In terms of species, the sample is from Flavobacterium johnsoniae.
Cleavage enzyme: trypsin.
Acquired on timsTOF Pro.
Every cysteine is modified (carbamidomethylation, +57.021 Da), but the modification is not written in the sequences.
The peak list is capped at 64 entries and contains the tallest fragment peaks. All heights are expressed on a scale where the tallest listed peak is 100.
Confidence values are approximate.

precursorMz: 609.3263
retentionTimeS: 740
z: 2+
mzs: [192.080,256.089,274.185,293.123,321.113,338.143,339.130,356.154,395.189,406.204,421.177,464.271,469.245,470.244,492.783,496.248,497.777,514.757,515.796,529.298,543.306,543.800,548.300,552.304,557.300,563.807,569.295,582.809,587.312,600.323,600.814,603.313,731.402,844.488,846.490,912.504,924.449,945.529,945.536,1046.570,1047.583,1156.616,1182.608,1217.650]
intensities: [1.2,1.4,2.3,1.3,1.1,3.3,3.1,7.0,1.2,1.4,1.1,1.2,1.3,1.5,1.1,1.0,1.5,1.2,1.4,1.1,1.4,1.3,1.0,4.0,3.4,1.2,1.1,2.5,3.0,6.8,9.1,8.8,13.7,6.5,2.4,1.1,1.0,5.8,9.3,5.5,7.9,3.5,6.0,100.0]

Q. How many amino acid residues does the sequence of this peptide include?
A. 11 amino acid residues.

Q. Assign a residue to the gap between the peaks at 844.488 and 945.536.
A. The observed gap, 101.048, agrees with the residue mass of threonine (T), 101.048.

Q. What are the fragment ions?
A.
| m/z | ion |
|---|---|
| 274.185 | y(2)+ +VR |
| 603.313 | y(5)+ +EEA |
| 731.402 | y(6)+ +K |
| 844.488 | y(7)+ +L |
| 945.536 | y(8)+ +T |
| 1046.570 | y(9)+ +T |
| 552.304 | y(10)++ +G |
| 464.271 | y(8)-H2O++ |
| 543.306 | y(10)-H2O++ |
| 543.800 | y(10)-NH3++ |
| 256.089 | b(3)-NH3+ |
| 356.154 | b(4)-H2O+ |
| 469.245 | b(5)-H2O+ |
| 600.323 | p-H2O++ |
| 600.814 | p-NH3++ |
| 1217.650 | p+ |

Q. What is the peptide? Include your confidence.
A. NGTTLKEEAVR, probability 0.99

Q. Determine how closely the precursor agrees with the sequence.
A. Calculated m/z 609.3279 implies an error of -2.6 ppm.

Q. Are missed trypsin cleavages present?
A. Number missed: 1, directly after K6.

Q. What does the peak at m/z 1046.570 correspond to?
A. You are looking at y(9)+ at m/z 1046.570, which corresponds to the last 9 residues (TTLKEEAVR), charge 1+.